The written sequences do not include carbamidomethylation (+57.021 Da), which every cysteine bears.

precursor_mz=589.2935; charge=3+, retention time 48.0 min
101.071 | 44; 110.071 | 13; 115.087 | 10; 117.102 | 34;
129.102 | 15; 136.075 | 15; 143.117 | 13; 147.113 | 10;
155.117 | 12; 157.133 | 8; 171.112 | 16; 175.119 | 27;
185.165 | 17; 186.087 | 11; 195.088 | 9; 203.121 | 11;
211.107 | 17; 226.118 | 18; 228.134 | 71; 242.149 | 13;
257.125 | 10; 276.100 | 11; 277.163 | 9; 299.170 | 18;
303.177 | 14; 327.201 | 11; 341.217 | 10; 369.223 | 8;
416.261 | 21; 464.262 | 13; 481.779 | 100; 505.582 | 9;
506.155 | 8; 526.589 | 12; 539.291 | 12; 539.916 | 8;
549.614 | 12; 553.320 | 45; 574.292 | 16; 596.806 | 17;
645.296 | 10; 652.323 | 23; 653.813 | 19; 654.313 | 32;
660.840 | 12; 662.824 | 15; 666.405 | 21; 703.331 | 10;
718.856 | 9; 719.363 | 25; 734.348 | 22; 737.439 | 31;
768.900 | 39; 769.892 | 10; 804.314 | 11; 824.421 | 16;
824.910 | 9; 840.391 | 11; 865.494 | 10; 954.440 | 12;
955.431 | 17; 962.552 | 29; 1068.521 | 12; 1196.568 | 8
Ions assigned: {"175.119": "y1", "303.177": "y2", "416.261": "y3", "553.320": "y4", "277.163": "y4++", "666.405": "y5", "737.439": "y6", "369.223": "y6++", "865.494": "y7", "962.552": "y8", "481.779": "y8++", "539.291": "y9++", "596.806": "y10++", "660.840": "y11++", "734.348": "y12++", "171.112": "b2", "299.170": "b3", "804.314": "b7", "652.323": "y11-NH3++", "143.117": "a2", "186.087": "internal-GQ", "226.118": "internal-PQ", "242.149": "internal-LQ", "276.100": "internal-QM(ox)", "506.155": "internal-M(ox)QDD", "101.071": "imm Q", "110.071": "imm H"}
Candidate peptides:
#1 LGQM(ox)QDDPQALHLQR, probability 0.99
Molecular formula: C73H120N24O25S
Calculated mass: 1764.8577 Da
Precursor error: +0.5 ppm
Share of listed intensity explained: 49%
Cleavages seen: 13 of 14
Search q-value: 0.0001
Order taken from the database: L1-G2
Another precursor seems to contribute: VQVIQQINHEGEVNR, 3+, precursor 588.31. Ions: b2 228.134, b3 327.201, y5 574.292, y6 703.331, y7 840.391, y8 954.440

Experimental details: The sample analysed here came from Marchantia polymorpha. Protein digestion was performed with trypsin. Measured on Q Exactive Plus (HCD).